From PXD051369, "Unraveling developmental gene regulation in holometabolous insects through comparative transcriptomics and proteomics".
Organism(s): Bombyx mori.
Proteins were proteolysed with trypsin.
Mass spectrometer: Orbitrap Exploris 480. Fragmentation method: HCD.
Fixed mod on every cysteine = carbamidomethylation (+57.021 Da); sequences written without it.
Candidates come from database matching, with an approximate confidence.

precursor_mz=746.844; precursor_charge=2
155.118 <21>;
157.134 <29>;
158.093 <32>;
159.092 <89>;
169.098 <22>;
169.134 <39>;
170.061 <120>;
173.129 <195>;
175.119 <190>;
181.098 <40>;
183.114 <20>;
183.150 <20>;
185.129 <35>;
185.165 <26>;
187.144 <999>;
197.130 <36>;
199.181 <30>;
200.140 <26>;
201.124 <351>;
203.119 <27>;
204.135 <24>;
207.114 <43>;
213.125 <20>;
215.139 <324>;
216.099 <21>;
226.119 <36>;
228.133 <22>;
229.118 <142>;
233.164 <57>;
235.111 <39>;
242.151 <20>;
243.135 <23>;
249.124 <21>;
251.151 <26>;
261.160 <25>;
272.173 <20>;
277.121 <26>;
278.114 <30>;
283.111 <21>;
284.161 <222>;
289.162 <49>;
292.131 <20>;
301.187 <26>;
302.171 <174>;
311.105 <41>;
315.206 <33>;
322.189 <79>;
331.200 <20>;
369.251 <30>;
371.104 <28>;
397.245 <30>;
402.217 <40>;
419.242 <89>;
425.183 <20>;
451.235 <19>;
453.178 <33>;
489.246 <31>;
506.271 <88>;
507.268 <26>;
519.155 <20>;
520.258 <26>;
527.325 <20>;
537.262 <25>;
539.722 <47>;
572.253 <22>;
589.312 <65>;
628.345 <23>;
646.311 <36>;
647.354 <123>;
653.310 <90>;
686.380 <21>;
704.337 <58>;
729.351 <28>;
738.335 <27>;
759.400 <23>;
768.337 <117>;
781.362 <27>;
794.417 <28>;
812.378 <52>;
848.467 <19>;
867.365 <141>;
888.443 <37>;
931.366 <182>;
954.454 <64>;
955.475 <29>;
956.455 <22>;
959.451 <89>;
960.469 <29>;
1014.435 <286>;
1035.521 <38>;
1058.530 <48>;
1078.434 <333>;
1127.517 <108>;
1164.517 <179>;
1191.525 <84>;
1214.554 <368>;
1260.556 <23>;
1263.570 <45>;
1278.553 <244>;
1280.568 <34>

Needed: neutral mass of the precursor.
The expression (m/z − 1.00728) × 2 evaluates to 1491.673 Da.

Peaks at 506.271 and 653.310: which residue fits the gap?
Here the gap is 147.039, a match for methionine (M) with oxidation with its residue mass of 147.035.

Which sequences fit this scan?
TLSLFM[Dioxidation]DM[Oxidation]SPFR (probable)

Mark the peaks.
{"y1 +R": 175.119, "y2 +F": 322.189, "y3 +P": 419.242, "y4 +S": 506.271, "y5 +M[Oxidation]": 653.310, "y6 +D": 768.337, "y7 +M[Dioxidation]": 931.366, "y8 +F": 1078.434, "y8^2+": 539.722, "y9 +L": 1191.525, "y10 +S": 1278.553, "b2 +TL": 215.139, "b3 +S": 302.171, "y1-NH3": 158.093, "y3-NH3": 402.217, "y4-NH3": 489.246, "y5-CH4SO": 589.312, "y6-CH4SO": 704.337, "y7-CH4SO": 867.365, "y8-CH4SO": 1014.435, "y9-CH4SO": 1127.517, "y10-CH4SO": 1214.554, "b2-H2O": 197.130, "b3-H2O": 284.161, "b4-H2O": 397.245, "a2": 187.144, "prec-NH3^2+": 738.335, "int. LS-CO": 173.129, "int. LS-H2O": 183.114, "int. LS": 201.124, "int. LF-CO": 233.164, "int. LF": 261.160, "int. FM[Dioxidation]-CO": 283.111, "int. FM[Dioxidation]": 311.105}

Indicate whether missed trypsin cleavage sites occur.
The peptide contains none.

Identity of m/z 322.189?
m/z 322.189 is identified as y2, representing the last 2 residues (FR), charge 1+.

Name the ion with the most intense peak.
m/z 187.144 is due to a2, that is, the first 2 residues (TL), charge 1+, minus CO.

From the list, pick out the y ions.
y1, y2, y3, y4, y5, y6, y7, y8, y9 and y10.